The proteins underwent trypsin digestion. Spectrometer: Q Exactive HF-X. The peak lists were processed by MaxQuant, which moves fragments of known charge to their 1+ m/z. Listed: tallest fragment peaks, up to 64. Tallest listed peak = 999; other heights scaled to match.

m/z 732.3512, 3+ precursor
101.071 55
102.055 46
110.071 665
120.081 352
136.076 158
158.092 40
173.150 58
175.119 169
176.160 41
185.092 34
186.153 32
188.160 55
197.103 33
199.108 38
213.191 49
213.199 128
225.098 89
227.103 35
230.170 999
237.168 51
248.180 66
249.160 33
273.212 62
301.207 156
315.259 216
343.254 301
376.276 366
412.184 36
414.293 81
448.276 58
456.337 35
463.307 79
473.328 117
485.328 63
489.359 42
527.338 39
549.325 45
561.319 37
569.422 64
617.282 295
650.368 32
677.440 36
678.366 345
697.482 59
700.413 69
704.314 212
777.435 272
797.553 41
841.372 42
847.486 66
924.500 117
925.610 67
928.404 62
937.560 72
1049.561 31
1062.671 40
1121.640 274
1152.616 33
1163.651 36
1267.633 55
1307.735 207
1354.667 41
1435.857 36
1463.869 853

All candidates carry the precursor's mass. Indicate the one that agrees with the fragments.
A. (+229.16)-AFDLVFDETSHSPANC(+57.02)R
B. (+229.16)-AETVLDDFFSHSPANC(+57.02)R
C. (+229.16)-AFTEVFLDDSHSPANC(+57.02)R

(+229.16)-AFTEVFLDDSHSPANC(+57.02)R, option C.

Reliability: 99%
Explained peaks: 102.06 (E immonium), 110.07 (H immonium), 120.08 (F immonium), 158.09 (y1-NH3), 175.12 (y1), 225.10 (y3++), 230.17 (cleaved tag), 273.21 (a1), 301.21 (b1), 412.18 (y7-H2O++), 448.28 (b2), 549.33 (b3), 617.28 (y5), 650.37 (a4), 678.37 (b4), 704.31 (y6), 777.44 (b5), 841.37 (y7), 924.50 (b6), 928.40 (y8), 1152.62 (b8), 1267.63 (b9), 1354.67 (b10)